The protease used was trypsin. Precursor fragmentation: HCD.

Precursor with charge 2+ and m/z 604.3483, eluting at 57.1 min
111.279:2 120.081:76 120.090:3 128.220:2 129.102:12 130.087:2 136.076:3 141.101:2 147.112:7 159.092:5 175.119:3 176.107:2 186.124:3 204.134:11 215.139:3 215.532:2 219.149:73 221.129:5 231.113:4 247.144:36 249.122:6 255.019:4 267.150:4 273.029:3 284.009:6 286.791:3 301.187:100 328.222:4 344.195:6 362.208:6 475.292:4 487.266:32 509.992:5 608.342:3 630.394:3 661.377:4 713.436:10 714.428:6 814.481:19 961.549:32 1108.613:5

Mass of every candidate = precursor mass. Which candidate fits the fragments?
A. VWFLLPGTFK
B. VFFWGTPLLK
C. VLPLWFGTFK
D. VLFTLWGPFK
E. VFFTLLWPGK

E, that is, VFFTLLWPGK.

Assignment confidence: 99%
Fragment assignments:
immonium F	120.081
y(1)-H2O	129.102
y(1)-NH3	130.087
y(1)	147.112
immonium W	159.092
y(2)-H2O	186.124
y(2)	204.134
int. TL	215.139
a(2)	219.149
int. FT-CO	221.129
int. FT-H2O	231.113
b(2)	247.144
int. FT	249.122
y(3)	301.187
int. TLL	328.222
int. FTL-H2O	344.195
int. FTL	362.208
int. FTLL	475.292
y(4)	487.266
b(5)	608.342
y(6)	713.436
y(7)	814.481
y(8)	961.549
y(9)	1108.613